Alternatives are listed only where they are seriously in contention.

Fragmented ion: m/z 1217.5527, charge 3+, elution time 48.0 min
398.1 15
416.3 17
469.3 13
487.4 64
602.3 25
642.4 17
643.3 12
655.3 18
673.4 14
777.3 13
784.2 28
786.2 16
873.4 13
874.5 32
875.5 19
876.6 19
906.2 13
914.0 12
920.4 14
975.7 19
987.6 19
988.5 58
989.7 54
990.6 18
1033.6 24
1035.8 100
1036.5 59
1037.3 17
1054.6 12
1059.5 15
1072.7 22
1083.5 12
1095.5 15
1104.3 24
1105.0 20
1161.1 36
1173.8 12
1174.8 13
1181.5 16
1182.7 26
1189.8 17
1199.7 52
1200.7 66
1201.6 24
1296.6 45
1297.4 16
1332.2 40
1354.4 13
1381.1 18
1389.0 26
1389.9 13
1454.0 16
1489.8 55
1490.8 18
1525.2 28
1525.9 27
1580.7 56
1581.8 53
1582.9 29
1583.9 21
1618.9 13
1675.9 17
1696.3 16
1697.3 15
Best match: unassigned
Observed mass: 3649.636 Da

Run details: This one is from Cutibacterium granulosum DSM 20700. Protease: trypsin. Spectra from Orbitrap Fusion Lumos, fragmentation method CID. Fragment m/z values are accurate only to about 0.5.